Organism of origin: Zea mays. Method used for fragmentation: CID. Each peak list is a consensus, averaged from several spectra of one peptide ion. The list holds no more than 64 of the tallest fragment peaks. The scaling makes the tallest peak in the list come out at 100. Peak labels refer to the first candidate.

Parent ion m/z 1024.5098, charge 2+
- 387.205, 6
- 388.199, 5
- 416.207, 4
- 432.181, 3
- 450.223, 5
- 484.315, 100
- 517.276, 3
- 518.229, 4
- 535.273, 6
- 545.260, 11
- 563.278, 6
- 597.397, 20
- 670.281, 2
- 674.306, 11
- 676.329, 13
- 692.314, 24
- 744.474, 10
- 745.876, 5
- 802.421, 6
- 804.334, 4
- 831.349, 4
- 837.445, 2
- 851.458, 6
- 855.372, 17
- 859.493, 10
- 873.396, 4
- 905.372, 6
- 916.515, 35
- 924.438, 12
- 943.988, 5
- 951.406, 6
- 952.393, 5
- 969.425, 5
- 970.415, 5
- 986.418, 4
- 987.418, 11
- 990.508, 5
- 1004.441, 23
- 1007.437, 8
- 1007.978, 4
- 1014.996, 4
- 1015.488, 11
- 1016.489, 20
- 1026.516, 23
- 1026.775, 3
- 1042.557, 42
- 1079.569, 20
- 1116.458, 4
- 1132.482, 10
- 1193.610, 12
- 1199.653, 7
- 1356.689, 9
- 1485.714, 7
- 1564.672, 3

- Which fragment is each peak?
  y_4 at 484.315; y_5 at 597.397; y_6 at 744.474; y_7 at 859.493; y_8 at 916.515; y_9 at 1079.569; y_10 at 1193.610; y_11 at 1356.689; y_12 at 1485.714; y_15(2+) at 924.438; b_4 at 416.207; b_5 at 563.278; b_6 at 692.314; b_7 at 855.372; b_8 at 969.425; b_9 at 1132.482; b_13 at 1564.672; b_5-H2O at 545.260; b_6-H2O at 674.306; b_8-H2O at 951.406; b_8-NH3 at 952.393; a_5 at 535.273; parent-H2O(2+) at 1015.488; b_8 13C at 970.415

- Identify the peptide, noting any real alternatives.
  LSQSFEYNYGDFIPVLR 0.99